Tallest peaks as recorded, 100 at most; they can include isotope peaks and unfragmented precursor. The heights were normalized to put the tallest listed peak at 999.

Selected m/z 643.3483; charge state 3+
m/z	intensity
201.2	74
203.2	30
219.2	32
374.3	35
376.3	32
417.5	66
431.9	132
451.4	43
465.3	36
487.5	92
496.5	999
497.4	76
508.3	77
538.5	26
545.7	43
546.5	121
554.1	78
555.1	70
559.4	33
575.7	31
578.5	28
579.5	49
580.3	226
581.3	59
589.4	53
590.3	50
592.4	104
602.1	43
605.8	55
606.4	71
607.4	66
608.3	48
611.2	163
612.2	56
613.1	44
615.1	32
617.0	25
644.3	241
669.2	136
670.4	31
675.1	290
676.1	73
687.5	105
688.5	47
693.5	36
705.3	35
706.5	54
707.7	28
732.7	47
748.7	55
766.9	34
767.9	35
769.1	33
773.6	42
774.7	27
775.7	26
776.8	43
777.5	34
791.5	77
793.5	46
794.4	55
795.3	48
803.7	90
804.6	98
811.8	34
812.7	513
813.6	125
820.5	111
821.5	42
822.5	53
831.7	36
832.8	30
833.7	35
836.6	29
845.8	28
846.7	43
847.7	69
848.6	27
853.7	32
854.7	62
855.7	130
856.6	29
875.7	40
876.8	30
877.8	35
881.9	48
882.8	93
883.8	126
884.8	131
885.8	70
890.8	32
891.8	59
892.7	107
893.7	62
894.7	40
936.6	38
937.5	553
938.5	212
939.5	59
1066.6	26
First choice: [iTRAQ8plex]-C[Carbamidomethyl]DLEDERVVGK[iTRAQ8plex], 0.99
PTMs: an iTRAQ 8-plex tag on the N-terminus, carbamidomethylation on C1 and an iTRAQ 8-plex tag on K11
Calculated mass: 1927.0294 Da
Precursor mass error: -3.3 ppm
Share of listed intensity explained: 35%
Bonds covered: 9 of 10
Observed mass: 1927.023 Da
Ion assignments: 431.9 y5^2, 451.4 y1, 465.3 b1, 487.5 y6-H2O^2, 496.5 y6^2, 508.3 y2, 580.3 b2, 581.3 b2 iso1, 675.1 y9^2, 693.5 b3, 706.5 y4, 707.7 y4 iso1, 822.5 b4, 937.5 b5, 938.5 b5 iso1, 1066.6 b6

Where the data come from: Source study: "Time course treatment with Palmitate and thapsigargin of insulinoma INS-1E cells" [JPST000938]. Biological source: Rattus rattus. Recorded for this sample: material: INS-1E insulinoma cells; strain: INS-1E. The proteins underwent trypsin digestion. Fragmentation was carried out by CID, with LTQ Orbitrap Velos as the instrument. The fragment scans are low resolution (about ±0.5 m/z).